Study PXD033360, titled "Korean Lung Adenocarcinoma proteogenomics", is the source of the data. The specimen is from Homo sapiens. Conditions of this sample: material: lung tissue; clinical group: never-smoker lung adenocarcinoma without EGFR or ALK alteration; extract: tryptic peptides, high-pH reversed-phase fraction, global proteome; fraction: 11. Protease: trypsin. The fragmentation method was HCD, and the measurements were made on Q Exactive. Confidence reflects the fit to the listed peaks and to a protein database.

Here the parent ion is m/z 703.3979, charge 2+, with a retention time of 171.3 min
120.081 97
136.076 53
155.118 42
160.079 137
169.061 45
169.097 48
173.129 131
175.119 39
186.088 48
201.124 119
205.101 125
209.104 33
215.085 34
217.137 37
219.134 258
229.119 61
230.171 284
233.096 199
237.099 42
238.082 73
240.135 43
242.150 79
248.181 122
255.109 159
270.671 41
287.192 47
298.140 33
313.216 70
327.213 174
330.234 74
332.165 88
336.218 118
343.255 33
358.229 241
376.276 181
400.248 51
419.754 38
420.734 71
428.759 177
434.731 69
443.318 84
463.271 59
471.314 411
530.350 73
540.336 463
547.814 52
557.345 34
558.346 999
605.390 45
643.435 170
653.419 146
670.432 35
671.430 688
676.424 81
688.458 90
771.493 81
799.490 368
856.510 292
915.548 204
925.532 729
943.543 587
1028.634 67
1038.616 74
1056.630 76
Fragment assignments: 219.134 is y2 +TV; 287.192 is b1 +(tmt)-G; 358.229 is b2 +A; 471.314 is b3 +L; 558.346 is b4 +S; 671.430 is b5 +L; 799.490 is b6 +Q; 856.510 is b7 +G; 943.543 is b8 +S; 1056.630 is b9 +I; 201.124 is y2-H2O; 332.165 is y3-H2O; 540.336 is b4-H2O; 653.419 is b5-H2O; 925.532 is b8-H2O; 1038.616 is b9-H2O; 330.234 is a2; 443.318 is a3; 530.350 is a4; 643.435 is a5; 771.493 is a6; 915.548 is a8; 1028.634 is a9; 186.088 is internal QG; 205.101 is internal MT-CO; 215.085 is internal MT-H2O; 233.096 is internal MT; 242.150 is internal LQ; 230.171 is tag ion
Peptide matches:
* (tmt)-GALSLQGSIMTV	0.99
Modifications: a TMT 6/10/11-plex tag on the N-terminus | Monoisotopic mass: 1404.7849 Da | Error: -2.6 ppm | Intensity explained: 73% | Backbone bonds with an ion: 10 of 11 | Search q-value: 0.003 | Specificity: one end was not made by the enzyme | Residues the ladder does not order: T11-V12